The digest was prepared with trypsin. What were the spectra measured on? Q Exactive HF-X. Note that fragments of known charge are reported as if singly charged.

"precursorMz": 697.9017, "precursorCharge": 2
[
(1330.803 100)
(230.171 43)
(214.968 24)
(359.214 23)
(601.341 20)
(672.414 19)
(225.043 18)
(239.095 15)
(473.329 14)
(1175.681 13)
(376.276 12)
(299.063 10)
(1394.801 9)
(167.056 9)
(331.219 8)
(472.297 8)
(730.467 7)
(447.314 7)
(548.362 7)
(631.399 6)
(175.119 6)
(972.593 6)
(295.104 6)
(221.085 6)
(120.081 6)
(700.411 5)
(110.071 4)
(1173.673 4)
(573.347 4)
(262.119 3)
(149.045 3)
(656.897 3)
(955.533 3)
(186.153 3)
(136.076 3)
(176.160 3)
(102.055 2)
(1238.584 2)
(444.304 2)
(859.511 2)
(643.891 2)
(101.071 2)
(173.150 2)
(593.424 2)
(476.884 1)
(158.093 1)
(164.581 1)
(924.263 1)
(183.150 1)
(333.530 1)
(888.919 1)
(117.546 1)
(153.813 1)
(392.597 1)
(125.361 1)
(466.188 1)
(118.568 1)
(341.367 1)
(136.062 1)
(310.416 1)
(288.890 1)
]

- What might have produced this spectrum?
  [TMT6plex]-ELEVM[Oxidation]TAK[TMT6plex]
Est. probability: 0.99

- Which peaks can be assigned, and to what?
  102.055 is imm. E, 230.171 is intact tag, 331.219 is a1, 359.214 is b1, 376.276 is y1, 444.304 is a2, 447.314 is y2, 472.297 is b2, 548.362 is y3, 573.347 is a3, 601.341 is b3, 631.399 is y4-CH4SO, 672.414 is a4, 700.411 is b4, 730.467 is y5-CH4SO, 859.511 is y6-CH4SO, 955.533 is b7-CH4SO, 972.593 is y7-CH4SO, 1394.801 is parent